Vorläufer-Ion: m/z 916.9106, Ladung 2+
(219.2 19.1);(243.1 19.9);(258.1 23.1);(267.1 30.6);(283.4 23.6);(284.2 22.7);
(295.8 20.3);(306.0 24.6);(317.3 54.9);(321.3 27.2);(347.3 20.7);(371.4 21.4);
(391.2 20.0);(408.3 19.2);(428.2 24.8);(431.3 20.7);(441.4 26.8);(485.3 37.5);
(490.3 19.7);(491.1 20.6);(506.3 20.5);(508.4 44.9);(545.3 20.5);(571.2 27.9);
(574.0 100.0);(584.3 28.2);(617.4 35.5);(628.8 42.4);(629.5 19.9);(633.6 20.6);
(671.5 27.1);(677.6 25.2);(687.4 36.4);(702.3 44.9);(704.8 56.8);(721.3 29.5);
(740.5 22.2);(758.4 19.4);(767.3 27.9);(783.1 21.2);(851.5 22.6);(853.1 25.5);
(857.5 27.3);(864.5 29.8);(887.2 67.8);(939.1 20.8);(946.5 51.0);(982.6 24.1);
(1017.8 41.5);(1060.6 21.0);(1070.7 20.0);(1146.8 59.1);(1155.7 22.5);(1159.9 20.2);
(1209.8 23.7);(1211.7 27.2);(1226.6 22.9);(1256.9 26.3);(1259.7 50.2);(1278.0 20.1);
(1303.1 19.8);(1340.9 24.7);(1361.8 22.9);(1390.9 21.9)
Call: [+27.9949]-ETEDALEAEISGENAAR (moderate, 75%)
Measured neutral mass: 1831.807 Da
Marked peaks:
317.3 → y3 +AAR
431.3 → y4 +N
617.4 → y6 +GE
946.5 → y9 +EIS
1017.8 → y10 +A
1146.8 → y11 +E
574.0 → y11²⁺
1259.7 → y12 +L
687.4 → b6
887.2 → b8 +EA
485.3 → b4-H2O

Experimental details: The proteins underwent trypsin digestion. Acquired with HCD fragmentation. Fragment tolerance: 0.5 m/z.